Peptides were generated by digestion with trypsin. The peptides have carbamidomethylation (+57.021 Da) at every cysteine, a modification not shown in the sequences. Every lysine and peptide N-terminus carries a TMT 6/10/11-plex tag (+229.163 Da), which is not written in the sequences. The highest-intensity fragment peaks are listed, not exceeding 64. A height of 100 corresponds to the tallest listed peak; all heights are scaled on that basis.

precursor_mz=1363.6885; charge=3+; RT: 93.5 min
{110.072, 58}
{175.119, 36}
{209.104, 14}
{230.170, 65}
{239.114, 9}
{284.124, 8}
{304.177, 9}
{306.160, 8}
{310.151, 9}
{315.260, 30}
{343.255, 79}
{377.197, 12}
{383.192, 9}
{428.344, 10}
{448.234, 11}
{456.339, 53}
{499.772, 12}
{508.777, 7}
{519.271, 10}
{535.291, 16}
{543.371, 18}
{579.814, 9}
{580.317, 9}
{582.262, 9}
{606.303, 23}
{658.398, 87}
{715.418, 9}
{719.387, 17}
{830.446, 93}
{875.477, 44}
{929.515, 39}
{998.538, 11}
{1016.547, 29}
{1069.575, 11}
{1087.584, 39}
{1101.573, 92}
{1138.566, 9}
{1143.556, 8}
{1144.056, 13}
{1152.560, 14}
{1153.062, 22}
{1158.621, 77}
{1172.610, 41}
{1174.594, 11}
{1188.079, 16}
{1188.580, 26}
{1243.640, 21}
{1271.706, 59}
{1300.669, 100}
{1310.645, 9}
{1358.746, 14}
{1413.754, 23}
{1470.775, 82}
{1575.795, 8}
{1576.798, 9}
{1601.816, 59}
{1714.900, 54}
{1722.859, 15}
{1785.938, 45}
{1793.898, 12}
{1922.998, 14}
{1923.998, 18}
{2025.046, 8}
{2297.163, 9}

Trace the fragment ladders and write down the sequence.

The precursor has m/z 1363.6885 and charge 3+, which gives a neutral mass of 4088.044 Da.

y series, read from the C-terminus, starting from water plus a proton (19.018):
y1 175.119: +156.101 = R
y2 306.160: +131.041 = M
y3 377.197: +71.037 = A
y4 448.234: +71.037 = A
y5 519.271: +71.037 = A
y6 606.303: +87.032 = S
y7 719.387: +113.084 = L/I
y? 875.477: +156.090 = a gap (could be R, or G + V, in either order)
y? 1101.573: +226.096 = a gap (could be E + P, in either order)
y? 1172.610: +71.037 = A
y? 1243.640: +71.030 = A
y? 1300.669: +57.029 = G
y? 1413.754: +113.085 = L/I
y? 1470.775: +57.021 = G
y? 1601.816: +131.041 = M
y? 1714.900: +113.084 = L/I
y? 1785.938: +71.038 = A
y? 1922.998: +137.060 = H
From: last y ion; to: whole peptide (MH+); difference: 2166.05 = a stretch that the mass alone does not identify

The b-ion series, read from the N-terminus, with a start of 1.007 (one proton):
b1 343.255: +342.248 = L/I with the terminal +229.16
b2 456.339: +113.084 = L/I
b3 543.371: +87.032 = S
b4 658.398: +115.027 = D
b5 715.418: +57.020 = G
b6 830.446: +115.028 = D
b7 929.515: +99.069 = V
b8 1016.547: +87.032 = S
b9 1087.584: +71.037 = A
b10 1158.621: +71.037 = A
b11 1271.706: +113.085 = L/I
b12 1358.746: +87.040 = S
b14 1575.795: +217.049 = a gap (could be C(+57.02) + G, in either order)
b15 1722.859: +147.064 = F
b16 1793.898: +71.039 = A

Between the cleavages of b 1793.898 and y 1922.998, by the precursor mass: 373.16 = a stretch that the mass alone does not identify

Combined: LLSDGDVSAALS[217.049]FA[373.16]HALMGLGAA[226.096][156.090]LSAAAMR. These steps give only the mass of each gap. Each L may be isoleucine.

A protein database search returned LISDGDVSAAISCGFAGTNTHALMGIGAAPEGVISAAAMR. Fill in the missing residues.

217.049 = C[+57.0215]G (calculated 217.052)
373.16 = GTNT (calculated 373.160)
226.096 = PE (calculated 226.095)
156.090 = GV (calculated 156.090)
Peptide mass: 4088.033 Da (calculated).

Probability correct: 99%
Assignments: 110.072: imm(H), 175.119: y1, 209.104: int HA, 230.170: tag ion, 239.114: int TH, 284.124: int PEG, 306.160: y2, 310.151: int THA, 315.260: a1, 343.255: b1, 377.197: y3, 383.192: int PEGV, 428.344: a2, 448.234: y4, 456.339: b2, 519.271: y5, 543.371: b3, 606.303: y6, 658.398: b4, 715.418: b5, 719.387: y7, 830.446: b6, 875.477: y9, 929.515: b7, 998.538: b8-18, 1016.547: b8, 1069.575: b9-18, 1087.584: b9, 1101.573: y11, 1143.556: b21-18^2, 1144.056: b21-17^2, 1152.560: b21^2, 1153.062: b21^2+i, 1158.621: b10, 1172.610: y12, 1188.079: b22^2, 1188.580: b22^2+i, 1243.640: y13, 1271.706: b11, 1300.669: y14, 1358.746: b12, 1413.754: y15, 1470.775: y16, 1575.795: b14, 1576.798: b14+i, 1601.816: y17, 1714.900: y18, 1722.859: b15, 1785.938: y19, 1793.898: b16, 1922.998: y20, 1923.998: y20+i